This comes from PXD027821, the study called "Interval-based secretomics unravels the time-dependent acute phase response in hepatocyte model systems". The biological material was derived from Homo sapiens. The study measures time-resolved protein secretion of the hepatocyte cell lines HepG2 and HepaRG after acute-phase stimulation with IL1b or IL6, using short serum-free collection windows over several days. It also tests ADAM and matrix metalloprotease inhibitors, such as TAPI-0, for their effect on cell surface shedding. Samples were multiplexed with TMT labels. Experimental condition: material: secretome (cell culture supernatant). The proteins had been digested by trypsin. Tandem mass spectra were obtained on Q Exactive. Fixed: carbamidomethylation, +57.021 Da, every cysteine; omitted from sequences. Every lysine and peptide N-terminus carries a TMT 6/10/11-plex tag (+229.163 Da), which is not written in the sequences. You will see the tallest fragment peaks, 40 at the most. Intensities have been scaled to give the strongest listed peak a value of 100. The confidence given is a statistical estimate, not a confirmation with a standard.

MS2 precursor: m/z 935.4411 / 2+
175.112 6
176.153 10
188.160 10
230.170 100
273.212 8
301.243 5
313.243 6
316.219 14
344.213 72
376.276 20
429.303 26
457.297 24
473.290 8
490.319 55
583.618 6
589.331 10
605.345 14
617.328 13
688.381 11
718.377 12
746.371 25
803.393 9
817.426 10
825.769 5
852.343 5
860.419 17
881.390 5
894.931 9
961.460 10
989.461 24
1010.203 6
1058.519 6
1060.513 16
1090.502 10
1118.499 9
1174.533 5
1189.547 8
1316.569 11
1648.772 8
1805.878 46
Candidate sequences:
1. NICEGGEEM(+15.99)DNK 0.99
Mods: oxidation on M9
Chemical formula: C69[13C]8H126N18[15N]2O29S2
Monoisotopic mass: 1868.8650 Da
Share of listed intensity explained: 78%
Bond coverage: 11 of 11
Protein's organism: Homo sapiens
Measured neutral mass: 1868.868 Da
Stretches of unproven order: none
Marked peaks:
175.112 6 n/a
176.153 10 n/a
188.160 10 n/a
230.170 100 intact tag
273.212 8 n/a
301.243 5 n/a
313.243 6 n/a
316.219 14 a1
344.213 72 b1
376.276 20 y1
429.303 26 a2
457.297 24 b2
473.290 8 y2-NH3
490.319 55 y2
583.618 6 n/a
589.331 10 a3
605.345 14 y3
617.328 13 b3
688.381 11 y4-CH4SO
718.377 12 a4
746.371 25 b4
803.393 9 b5
817.426 10 y5-CH4SO
825.769 5 n/a
852.343 5 n/a
860.419 17 b6
881.390 5 n/a
894.931 9 n/a
961.460 10 a7
989.461 24 b7
1010.203 6 n/a
1058.519 6 n/a
1060.513 16 y8-CH4SO
1090.502 10 a8
1118.499 9 b8
1174.533 5 n/a
1189.547 8 y9-CH4SO
1316.569 11 b10-CH4SO
1648.772 8 n/a
1805.878 46 n/a